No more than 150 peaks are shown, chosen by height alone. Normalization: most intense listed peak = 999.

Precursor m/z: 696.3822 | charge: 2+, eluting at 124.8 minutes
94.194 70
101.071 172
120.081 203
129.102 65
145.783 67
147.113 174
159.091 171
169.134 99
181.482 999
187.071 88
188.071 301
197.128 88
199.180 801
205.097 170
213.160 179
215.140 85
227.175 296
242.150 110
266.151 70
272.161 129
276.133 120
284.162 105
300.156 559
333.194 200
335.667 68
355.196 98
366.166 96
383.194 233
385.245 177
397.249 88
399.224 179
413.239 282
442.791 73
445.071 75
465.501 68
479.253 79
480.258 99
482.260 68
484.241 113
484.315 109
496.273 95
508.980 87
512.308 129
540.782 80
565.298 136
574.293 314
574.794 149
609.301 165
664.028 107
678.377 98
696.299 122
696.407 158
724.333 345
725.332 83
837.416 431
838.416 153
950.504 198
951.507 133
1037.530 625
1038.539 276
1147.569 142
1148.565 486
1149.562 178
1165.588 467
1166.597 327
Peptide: IIQSLLDEFWK, probability 0.99
PTMs: none; Error: +0.1 ppm; Matched intensity: 53%; Bonds covered: 9 of 10; From protein: Vacuolar protein sorting-associated protein 37A (VPS37A, Q8NEZ2); Protein positions: 115-125; Organism: Homo sapiens
Labelled peaks:
101.071  imm Q
120.081  imm F
129.102  y1-H2O+
147.113  y1+
159.091  imm W
199.180  a2+
227.175  b2+
242.150  int IQ
333.194  y2+
480.258  y3+
574.293  y9-H2O++
574.794  y9-H2O++ M+1
609.301  y4+
724.333  y5+
725.332  y5+ M+1
837.416  y6+
838.416  y6+ M+1
950.504  y7+
951.507  y7+ M+1
1037.530  y8+
1038.539  y8+ M+1
1147.569  y9-H2O+
1148.565  y9-NH3+
1149.562  y9-NH3+ M+1
1165.588  y9+
1166.597  y9+ M+1

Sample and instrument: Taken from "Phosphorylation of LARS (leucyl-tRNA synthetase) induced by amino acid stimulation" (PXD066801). Source organism: Homo sapiens. Recorded for this sample: strain: HEK293T; material: cells; genotype: overexpression of FLAG-tagged LARS; extract: anti-FLAG affinity purification, in-gel digest of LARS band. Protein digestion was performed with trypsin. Instrument = Orbitrap Eclipse.